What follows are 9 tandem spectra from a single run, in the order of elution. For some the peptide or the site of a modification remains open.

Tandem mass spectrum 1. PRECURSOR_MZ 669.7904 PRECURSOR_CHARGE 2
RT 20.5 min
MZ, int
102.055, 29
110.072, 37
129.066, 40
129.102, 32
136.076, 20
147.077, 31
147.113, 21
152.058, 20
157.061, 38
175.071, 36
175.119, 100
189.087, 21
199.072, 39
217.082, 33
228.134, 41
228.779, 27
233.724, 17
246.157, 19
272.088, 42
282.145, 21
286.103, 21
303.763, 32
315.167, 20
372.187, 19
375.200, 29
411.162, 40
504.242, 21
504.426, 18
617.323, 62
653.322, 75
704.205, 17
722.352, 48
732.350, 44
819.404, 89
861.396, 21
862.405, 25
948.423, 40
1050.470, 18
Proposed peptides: {"SSDTSEDIEAER": "90%"}
Peak assignments: {"175.119": "y1", "617.323": "y5", "732.350": "y6", "272.088": "b3-H2O", "948.423": "y8", "157.061": "b2-H2O", "175.071": "b2", "147.077": "a2", "102.055": "imm. E", "375.200": "y3", "504.242": "y4", "861.396": "y7"}

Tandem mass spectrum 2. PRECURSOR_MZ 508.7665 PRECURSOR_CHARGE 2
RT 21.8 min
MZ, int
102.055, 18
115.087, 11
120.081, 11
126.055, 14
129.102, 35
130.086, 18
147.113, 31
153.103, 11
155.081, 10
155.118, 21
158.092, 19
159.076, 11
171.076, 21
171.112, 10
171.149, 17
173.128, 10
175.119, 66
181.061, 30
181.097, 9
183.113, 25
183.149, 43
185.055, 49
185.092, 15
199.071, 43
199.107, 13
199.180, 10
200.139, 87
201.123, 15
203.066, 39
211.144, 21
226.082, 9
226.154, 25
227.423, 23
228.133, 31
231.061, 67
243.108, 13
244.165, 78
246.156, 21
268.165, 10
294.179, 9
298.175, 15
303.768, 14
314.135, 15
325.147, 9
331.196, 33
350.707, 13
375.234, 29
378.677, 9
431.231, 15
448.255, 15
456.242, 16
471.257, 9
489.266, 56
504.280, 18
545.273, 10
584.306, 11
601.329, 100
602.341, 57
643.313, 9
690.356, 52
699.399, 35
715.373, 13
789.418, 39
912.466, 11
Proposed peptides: {"ESTPLSASPK": "95%"}
Peak assignments: {"244.165": "y2", "489.266": "y5", "199.071": "b2-H2O", "699.399": "y7", "129.102": "y1-H2O", "331.196": "y3", "147.113": "y1", "226.154": "y2-H2O", "130.086": "y1-NH3", "102.055": "a1", "456.242": "int PLSAS", "298.175": "int PLS", "471.257": "y5-H2O"}
Probable co-eluting peptide: DDANPESLR [z=2] - y1 175.119, b2 231.061, y3 375.234, y4 504.280, y5 601.329, y6 715.373

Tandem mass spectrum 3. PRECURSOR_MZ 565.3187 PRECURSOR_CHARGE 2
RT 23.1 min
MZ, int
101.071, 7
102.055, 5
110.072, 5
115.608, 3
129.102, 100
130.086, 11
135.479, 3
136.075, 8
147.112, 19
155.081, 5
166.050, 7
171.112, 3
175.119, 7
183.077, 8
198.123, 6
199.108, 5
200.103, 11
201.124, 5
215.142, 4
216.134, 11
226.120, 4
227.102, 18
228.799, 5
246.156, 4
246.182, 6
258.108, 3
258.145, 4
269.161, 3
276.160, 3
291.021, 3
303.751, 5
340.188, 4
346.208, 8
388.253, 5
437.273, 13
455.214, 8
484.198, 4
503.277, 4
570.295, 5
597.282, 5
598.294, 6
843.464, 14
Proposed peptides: none found

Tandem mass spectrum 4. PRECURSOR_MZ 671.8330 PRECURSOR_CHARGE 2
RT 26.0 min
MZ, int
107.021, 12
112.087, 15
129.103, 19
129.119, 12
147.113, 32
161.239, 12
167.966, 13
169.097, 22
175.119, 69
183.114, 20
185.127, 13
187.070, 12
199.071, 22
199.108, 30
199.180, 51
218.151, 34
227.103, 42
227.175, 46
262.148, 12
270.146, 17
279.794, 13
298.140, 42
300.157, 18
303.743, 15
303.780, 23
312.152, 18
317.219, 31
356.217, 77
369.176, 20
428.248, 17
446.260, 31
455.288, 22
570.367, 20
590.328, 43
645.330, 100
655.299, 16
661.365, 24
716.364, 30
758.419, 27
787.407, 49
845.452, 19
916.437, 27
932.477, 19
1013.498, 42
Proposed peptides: {"ESLPEAAPATGGSR": "98%"}
Peak assignments: {"645.330": "y7", "175.119": "y1", "787.407": "y9", "298.140": "int PEA", "1013.498": "y11", "716.364": "y8", "916.437": "y10", "199.071": "b2-H2O", "369.176": "int PEAA", "312.152": "b3-H2O", "270.146": "int PAT", "112.087": "imm. R-NH3", "262.148": "y2"}

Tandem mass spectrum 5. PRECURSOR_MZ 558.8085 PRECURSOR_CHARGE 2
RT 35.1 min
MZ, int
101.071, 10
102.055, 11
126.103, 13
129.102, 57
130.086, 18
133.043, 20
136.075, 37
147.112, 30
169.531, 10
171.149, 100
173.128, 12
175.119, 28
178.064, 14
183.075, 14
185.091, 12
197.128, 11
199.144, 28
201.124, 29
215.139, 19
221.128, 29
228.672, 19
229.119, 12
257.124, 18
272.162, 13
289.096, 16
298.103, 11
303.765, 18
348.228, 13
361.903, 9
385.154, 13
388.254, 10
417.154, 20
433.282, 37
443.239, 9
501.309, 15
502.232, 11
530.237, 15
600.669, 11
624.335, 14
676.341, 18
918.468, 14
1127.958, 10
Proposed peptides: {"VVELC(+57.02)QQIK": "65%", "something unlisted": "35%"}
Peak assignments: {"171.149": "a2", "129.102": "y1-H2O", "147.112": "y1", "199.144": "b2", "133.043": "imm. C(cam)", "417.154": "int C(+57.02)QQ", "676.341": "y5", "130.086": "y1-NH3", "530.237": "int LC(+57.02)QQ", "918.468": "y7", "502.232": "int VELC(+57.02)", "102.055": "imm. E", "101.071": "imm. Q", "388.254": "y3"}

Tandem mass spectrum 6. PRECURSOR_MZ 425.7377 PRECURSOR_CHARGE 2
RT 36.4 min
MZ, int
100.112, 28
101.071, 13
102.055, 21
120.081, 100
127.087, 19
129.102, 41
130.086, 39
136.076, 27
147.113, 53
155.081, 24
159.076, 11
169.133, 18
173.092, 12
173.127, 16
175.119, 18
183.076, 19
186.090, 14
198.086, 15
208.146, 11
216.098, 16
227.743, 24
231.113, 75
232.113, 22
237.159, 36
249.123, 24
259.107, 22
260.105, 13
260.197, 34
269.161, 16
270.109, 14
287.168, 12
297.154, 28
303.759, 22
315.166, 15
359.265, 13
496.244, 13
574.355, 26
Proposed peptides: unidentified

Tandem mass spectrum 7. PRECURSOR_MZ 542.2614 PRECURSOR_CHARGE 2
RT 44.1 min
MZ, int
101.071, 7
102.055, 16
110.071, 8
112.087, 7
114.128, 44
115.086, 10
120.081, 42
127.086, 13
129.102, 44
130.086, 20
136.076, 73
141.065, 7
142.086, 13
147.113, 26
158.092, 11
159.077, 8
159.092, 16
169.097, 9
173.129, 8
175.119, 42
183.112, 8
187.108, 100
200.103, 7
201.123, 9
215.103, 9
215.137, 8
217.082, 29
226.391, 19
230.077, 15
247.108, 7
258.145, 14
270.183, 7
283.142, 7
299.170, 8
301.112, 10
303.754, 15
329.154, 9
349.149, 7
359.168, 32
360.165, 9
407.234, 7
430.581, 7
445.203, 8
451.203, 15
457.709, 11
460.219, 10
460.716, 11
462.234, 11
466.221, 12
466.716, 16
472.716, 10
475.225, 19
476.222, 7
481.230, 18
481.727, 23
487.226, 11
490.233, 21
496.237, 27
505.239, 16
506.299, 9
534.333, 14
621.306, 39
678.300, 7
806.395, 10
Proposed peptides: unknown

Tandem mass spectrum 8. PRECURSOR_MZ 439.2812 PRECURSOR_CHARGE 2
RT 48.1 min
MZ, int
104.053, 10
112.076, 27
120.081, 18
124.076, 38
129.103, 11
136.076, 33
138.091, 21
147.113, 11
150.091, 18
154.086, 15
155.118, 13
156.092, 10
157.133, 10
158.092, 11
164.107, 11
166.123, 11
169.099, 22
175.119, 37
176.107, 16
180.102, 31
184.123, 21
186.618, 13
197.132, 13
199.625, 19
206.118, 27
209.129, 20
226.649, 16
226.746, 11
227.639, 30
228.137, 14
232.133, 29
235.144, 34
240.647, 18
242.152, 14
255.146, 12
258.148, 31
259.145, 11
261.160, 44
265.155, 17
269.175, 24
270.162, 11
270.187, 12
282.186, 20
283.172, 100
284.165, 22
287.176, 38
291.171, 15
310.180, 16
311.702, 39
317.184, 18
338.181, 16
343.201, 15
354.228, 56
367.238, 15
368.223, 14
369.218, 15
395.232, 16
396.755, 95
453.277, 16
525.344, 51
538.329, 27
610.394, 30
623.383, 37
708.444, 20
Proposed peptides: unknown

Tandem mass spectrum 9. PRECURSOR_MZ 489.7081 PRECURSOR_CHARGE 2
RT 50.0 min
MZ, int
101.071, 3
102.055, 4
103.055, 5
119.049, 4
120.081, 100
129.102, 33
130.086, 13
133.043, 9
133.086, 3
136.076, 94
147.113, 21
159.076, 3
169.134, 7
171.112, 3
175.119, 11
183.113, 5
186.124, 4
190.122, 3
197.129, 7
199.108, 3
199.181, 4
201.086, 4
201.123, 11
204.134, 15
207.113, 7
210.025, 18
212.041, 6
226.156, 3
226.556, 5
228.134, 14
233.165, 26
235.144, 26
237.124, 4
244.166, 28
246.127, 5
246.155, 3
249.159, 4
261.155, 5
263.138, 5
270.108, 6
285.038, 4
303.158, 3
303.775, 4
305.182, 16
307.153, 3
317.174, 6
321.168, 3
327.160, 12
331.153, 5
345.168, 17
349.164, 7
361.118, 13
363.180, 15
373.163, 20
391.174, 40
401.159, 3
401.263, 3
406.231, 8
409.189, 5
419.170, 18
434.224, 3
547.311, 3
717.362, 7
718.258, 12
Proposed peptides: none found

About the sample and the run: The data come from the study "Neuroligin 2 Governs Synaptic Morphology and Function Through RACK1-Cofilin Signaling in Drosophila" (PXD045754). The sample material stems from Drosophila melanogaster. The study asks how Drosophila Neuroligin 2 (DNlg2) controls F-actin assembly at the neuromuscular junction. Mass spectrometry was used to find DNlg2-interacting proteins. One experiment used GFP-Trap pull-down of EGFP-tagged DNlg2 against a GFP-only control. The other used GST pull-downs of the extracellular and intracellular DNlg2 fragments incubated with adult fly head lysate. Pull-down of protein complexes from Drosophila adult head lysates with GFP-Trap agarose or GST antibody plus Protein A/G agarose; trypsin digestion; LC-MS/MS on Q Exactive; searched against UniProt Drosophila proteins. Experimental condition: extract: affinity pull-down. The protease here was trypsin. Fragmentation was carried out by HCD, with Q Exactive as the instrument.